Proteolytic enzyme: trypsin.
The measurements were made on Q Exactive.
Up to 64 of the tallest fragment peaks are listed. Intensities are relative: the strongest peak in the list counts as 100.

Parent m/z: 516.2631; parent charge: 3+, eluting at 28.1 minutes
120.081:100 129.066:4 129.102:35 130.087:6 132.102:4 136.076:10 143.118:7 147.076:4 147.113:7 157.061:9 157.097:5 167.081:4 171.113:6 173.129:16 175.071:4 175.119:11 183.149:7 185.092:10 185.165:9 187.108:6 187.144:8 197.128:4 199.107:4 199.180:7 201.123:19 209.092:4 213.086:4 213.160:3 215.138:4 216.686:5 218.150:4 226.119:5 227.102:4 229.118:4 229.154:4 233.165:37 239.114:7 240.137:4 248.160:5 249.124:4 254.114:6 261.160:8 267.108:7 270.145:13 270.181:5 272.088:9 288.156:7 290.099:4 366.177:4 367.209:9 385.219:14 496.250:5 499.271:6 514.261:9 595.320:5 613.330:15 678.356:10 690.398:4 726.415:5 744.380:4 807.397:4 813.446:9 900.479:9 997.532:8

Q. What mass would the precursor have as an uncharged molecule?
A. Mass (neutral) 1545.767 Da, computed as (m/z − 1.00728) × 3.

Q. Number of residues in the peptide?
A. Number of residues: 14.

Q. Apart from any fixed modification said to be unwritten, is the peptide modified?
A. No, none to report.

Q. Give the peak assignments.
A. 147.113 [y1], 248.160 [y2], 385.219 [y3], 514.261 [y4], 613.330 [y5], 726.415 [y6], 813.446 [y7], 900.479 [y8], 997.532 [y9], 499.271 [y9²⁺], 261.160 [b2], 129.102 [y1-H2O], 130.087 [y1-NH3], 367.209 [y3-H2O], 496.250 [y4-H2O], 249.124 [y4-NH3²⁺], 595.320 [y5-H2O], 233.165 [a2], 147.076 [internal-SS-CO], 157.061 [internal-SS-H2O], 157.097 [internal-PS-CO], 167.081 [internal-PS-H2O], 173.129 [internal-LS-CO], 175.071 [internal-SS], 185.092 [internal-PS], 185.165 [internal-IV-CO], 201.123 [internal-LS], 213.086 [internal-DP], 213.160 [internal-IV], 229.118 [internal-VE], 239.114 [internal-HT], 267.108 [internal-EH], 270.145 [internal-LSS-H2O], 272.088 [internal-SSD-H2O], 288.156 [internal-LSS], 290.099 [internal-SSD], 366.177 [internal-VEH], 120.081 [F immonium]

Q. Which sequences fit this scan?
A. FLSSDPSSIVEHTK, almost certain

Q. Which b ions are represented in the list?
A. b2.

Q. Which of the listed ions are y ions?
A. y1, y2, y3, y4, y5, y6, y7, y8 and y9.